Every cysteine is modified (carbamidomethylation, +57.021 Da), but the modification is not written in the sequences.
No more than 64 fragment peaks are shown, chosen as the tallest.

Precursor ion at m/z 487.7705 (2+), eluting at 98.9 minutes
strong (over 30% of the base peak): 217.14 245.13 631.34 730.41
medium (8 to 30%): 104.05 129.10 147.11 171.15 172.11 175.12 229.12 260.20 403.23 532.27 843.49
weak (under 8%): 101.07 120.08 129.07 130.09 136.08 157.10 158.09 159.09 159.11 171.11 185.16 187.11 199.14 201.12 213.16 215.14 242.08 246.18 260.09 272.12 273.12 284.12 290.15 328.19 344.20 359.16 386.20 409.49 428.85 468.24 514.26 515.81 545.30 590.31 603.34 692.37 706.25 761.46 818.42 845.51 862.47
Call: MLVVELDR (0.99)
Molecular formula: C42H75N11O13S; Precursor error: -0.2 ppm; Share of listed intensity explained: 76%; Bonds covered: 7 of 7; Protein: Ech Hydrogenase, Subunit (NAMH_0634, B9L8U2); Measured neutral mass: 973.526 Da
Explained peaks: 730.41 is y6, 217.14 is a2, 631.34 is y5, 245.13 is b2, 532.27 is y4, 175.12 is y1, 843.49 is y7, 403.23 is y3, 104.05 is imm(M), 171.15 is int VV-CO, 229.12 is int VE, 185.16 is int LV-CO, 344.20 is b3, 199.14 is int VV, 386.20 is y3-NH3, 328.19 is int VVE, 213.16 is int LV, 514.26 is y4-H2O, 273.12 is y2-NH3, 201.12 is int VE-CO, 158.09 is y1-NH3, 290.15 is y2

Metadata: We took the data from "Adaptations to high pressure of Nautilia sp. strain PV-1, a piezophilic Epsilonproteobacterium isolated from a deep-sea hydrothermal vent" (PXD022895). Sample: Nautilia sp. PV-1. The study examines how hydrostatic pressure affects protein expression in a piezophilic, thermophilic, chemolithoautotrophic deep-sea vent bacterium. Cells were grown in a high-pressure continuous culture at high pressure (20 MPa) and low pressure, and in low-pressure batch culture, and compared by label-free spectral-counting proteomics with two biological and two technical replicates. Conditions of this sample: strain: PV-1; material: cells; genome: NZ_CP026530. Cleaved with trypsin. The measurements were made on Q Exactive HF.